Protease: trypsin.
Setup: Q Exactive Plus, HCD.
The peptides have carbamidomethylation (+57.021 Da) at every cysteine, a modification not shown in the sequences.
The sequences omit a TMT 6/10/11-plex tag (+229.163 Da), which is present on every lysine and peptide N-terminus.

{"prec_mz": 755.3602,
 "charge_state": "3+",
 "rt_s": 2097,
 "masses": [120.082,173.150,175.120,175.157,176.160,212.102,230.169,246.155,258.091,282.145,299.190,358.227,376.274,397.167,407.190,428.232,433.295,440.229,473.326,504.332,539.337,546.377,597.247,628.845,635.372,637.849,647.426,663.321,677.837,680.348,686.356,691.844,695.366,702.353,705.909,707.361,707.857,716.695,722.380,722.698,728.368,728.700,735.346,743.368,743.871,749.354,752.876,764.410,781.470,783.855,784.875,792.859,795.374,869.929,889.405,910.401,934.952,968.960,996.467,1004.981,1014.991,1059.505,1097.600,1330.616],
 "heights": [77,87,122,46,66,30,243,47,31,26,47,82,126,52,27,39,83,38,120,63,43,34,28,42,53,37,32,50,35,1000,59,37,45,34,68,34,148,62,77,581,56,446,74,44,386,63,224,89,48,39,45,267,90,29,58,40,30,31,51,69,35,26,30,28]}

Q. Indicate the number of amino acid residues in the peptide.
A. Peptide length = 15 residues.

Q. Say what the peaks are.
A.
m/z 120.082: imm(F)
m/z 175.120: y1
m/z 212.102: int PN
m/z 230.169: intact tag
m/z 397.167: b1
m/z 428.232: b2-H3PO4
m/z 597.247: b3
m/z 628.845: b8-H3PO4^2
m/z 663.321: y5-NH3
m/z 677.837: b8^2
m/z 680.348: y5
m/z 686.356: b9-H3PO4^2
m/z 691.844: y9^2
m/z 722.698: precursor-H3PO4^3
m/z 735.346: b9^2
m/z 743.871: b10-H3PO4^2
m/z 749.354: precursor-H2O^3
m/z 783.855: b10-H2O^2
m/z 784.875: y11^2
m/z 792.859: b10^2
m/z 795.374: y6
m/z 869.929: y13^2
m/z 889.405: b12-H2O^2
m/z 910.401: y7

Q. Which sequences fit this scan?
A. S[Phospho]EAVGEKDDDPNFFR
Confidence in the match: almost certain